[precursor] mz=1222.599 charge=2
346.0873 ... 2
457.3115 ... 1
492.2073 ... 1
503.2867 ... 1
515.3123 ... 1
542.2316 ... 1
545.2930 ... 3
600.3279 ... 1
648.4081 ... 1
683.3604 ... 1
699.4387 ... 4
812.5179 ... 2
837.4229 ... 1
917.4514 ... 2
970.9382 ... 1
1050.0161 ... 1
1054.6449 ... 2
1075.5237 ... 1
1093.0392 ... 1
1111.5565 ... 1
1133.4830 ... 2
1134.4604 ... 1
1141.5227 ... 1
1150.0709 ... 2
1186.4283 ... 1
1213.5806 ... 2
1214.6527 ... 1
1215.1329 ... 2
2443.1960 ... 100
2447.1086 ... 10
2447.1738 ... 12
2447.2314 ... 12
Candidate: KATLTALLEIDAAGGDDDEPTSIQ 0.90
Intensity explained: 9%
Cleavages seen: 6 of 23
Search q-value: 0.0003
Order not shown by the fragments: K1-T5, A6-L7, E9-I10, D11-E19, P20-S22, I23-Q24
Interpreted peaks: 699.44 = b7, 545.29 = y5, 812.52 = b8, 1054.64 = b10, 1213.58 = precursor-H2O^2, 1093.04 = b22^2, 515.31 = b5

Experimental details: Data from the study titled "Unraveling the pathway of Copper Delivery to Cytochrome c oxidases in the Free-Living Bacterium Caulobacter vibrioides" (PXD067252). The sample was taken from Caulobacter vibrioides NA1000. Recorded for this sample: strain: NA1000; material: whole cells. Enzymatic digestion was performed using trypsin. Acquisition was done on timsTOF Pro.